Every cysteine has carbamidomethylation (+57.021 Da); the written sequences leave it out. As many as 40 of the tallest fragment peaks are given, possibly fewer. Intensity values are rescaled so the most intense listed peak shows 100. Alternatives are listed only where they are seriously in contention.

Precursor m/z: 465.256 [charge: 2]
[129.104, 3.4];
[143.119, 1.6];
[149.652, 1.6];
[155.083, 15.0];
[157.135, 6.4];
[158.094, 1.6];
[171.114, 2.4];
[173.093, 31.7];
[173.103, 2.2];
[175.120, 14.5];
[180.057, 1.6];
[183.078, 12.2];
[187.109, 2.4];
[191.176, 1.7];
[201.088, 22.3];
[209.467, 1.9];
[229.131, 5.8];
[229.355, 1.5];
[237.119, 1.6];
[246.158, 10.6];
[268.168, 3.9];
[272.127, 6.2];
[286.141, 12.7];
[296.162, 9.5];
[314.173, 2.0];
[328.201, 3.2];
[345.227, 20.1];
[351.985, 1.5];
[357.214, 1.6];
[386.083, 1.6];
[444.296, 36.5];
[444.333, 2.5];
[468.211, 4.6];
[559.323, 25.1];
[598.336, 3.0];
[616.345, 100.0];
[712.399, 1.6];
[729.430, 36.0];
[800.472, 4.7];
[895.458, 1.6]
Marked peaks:
175.120 y1 +R
246.158 y2 +A
345.227 y3 +V
444.296 y4 +V
559.323 y5 +D
616.345 y6 +G
729.430 y7 +L
800.472 y8 +A
201.088 b2 +EA
314.173 b3 +L
158.094 y1-NH3
229.131 y2-NH3
328.201 y3-NH3
598.336 y6-H2O
712.399 y7-NH3
183.078 b2-H2O
296.162 b3-H2O
468.211 b5-H2O
173.093 a2
143.119 int(LG-CO)
171.114 int(LG)
272.127 int(GDV)
286.141 int(LGD)
Proposed sequence: EALGDVVAR
Reliability: 99%
Modified residues: none
Molecular formula: C39H68N12O14
Calculated mass: 928.4978 Da
Intensity explained: 88%
Bond coverage: 8 of 8
From protein: EIF-2-alpha kinase activator GCN1 (LOC113504678, A0A7E5WRW0)
Protein's organism: Trichoplusia ni
Observed mass: 928.497 Da
Order not fixed by the main ion series: none

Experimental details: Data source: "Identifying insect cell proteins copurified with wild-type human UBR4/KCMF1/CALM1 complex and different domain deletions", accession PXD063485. The origin of the sample is Trichoplusia ni. Sample conditions: strain: High Five cells; material: purified recombinant human UBR4/KCMF1/CALM1 complex with copurified insect proteins; extract: HisTrap affinity and size-exclusion purification. Digest: trypsin. Mass spectrometer Orbitrap Exploris 480, fragmentation HCD.